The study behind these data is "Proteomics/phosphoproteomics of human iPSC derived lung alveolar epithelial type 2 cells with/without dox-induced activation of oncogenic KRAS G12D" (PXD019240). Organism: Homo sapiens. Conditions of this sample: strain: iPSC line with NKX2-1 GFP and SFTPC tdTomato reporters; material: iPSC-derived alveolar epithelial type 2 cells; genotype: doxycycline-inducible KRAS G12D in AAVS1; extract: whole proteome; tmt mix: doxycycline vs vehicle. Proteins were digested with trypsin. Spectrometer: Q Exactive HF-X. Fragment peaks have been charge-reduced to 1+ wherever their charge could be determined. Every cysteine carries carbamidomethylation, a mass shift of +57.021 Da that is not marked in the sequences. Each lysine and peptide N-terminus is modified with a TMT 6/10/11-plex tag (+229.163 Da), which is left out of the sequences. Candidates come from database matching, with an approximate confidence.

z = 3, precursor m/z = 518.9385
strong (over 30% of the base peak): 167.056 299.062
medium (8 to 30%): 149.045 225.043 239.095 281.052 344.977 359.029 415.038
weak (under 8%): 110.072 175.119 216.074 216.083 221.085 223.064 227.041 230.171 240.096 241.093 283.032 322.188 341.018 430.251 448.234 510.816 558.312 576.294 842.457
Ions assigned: 175.119 y1 +R; 448.234 y3 +IC; 576.294 y4 +Q; 430.251 b2 +EA; 558.312 b3 +Q; 842.457 b6 +LGN; 110.072 imm(H); 230.171 tag ion
Peptide candidates:
  EAQLGNHQICR, probability 0.90
Mods: only the fixed ones | Precursor error: +0.1 ppm | Share of listed intensity explained: 9% | Cleavages seen: 6 of 10 | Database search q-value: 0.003 | Protein match: Tetratricopeptide repeat protein 17 (TTC17, Q96AE7) | Residues: 403-413 | Taxon: Homo sapiens | Stretches of unproven order: E1-A2, L4-N6, I9-C10